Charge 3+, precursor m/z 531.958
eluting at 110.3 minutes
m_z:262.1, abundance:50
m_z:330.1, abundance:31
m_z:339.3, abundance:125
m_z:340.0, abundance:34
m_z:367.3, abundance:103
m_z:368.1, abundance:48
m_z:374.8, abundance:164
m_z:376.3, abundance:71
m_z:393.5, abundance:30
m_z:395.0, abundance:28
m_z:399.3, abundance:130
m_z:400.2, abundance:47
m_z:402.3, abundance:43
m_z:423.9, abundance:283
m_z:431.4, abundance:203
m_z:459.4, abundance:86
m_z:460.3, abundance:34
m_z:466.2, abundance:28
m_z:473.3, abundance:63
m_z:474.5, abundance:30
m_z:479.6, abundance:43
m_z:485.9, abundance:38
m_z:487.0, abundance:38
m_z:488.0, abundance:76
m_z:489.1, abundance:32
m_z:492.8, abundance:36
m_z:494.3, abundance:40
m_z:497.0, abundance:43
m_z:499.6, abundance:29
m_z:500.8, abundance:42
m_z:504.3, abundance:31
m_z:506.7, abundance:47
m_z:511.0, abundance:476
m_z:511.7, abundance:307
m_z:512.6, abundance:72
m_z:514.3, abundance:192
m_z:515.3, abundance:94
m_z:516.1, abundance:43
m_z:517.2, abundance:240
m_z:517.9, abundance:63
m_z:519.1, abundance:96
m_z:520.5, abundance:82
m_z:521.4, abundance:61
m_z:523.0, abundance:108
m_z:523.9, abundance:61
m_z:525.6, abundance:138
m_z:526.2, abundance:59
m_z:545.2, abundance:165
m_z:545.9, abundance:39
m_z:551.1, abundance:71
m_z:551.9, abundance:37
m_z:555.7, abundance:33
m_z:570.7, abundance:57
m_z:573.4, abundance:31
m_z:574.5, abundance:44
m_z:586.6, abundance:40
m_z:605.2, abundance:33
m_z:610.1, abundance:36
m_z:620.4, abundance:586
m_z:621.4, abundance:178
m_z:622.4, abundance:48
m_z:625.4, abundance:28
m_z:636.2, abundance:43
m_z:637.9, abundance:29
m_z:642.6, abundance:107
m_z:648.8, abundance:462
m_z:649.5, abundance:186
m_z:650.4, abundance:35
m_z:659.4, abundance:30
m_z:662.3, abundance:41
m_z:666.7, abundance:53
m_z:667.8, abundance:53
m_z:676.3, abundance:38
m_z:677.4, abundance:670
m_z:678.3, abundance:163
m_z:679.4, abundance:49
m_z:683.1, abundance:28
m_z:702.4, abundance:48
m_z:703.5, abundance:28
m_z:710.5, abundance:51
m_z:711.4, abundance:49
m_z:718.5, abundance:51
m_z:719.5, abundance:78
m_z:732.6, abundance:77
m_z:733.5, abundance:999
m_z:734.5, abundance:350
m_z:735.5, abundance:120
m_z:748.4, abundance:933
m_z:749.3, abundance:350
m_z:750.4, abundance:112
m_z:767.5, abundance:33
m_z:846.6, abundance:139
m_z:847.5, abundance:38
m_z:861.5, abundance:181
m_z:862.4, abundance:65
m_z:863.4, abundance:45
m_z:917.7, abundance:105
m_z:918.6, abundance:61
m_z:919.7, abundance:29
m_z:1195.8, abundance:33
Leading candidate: (+229.16)-YINILAYDHSR (firm, 99%)
Molecular formula: C70[13C]4H113N18[15N]O20
Theoretical neutral mass: 1592.8514 Da
Share of listed intensity explained: 56%
Cleavages seen: 9 of 10
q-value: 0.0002
Precursor neutral mass: 1592.852 Da
Stretches of unproven order: Y1-I2
Peaks accounted for: y2 +SR = 262.1, y3 +H = 399.3, y4 +D = 514.3, y5 +Y = 677.4, y5^2 = 339.3, y6 +A = 748.4, y6^2 = 374.8, y7 +L = 861.5, y7^2 = 431.4, y9^2 +NI = 545.2, b3 +(+229.16)-YIN = 620.4, b4 +I = 733.5, b4^2 = 367.3, b5 +L = 846.6, b5^2 = 423.9, b6 +A = 917.7, b6^2 = 459.4, b8 +YD = 1195.8, b10^2 +HS = 710.5, y3 13C = 400.2, b3 13C = 621.4, y5 13C = 678.3, b4 13C = 734.5, y6 13C = 749.3, b5 13C = 847.5, y7 13C = 862.4, b6 13C = 918.6

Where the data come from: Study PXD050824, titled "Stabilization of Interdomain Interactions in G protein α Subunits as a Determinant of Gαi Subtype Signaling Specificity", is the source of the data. Sample from Homo sapiens. The protein sample was treated with trypsin for digestion. Acquisition details: instrument Orbitrap Fusion, fragmentation CID. Expect fragment mass errors of up to 0.5 m/z.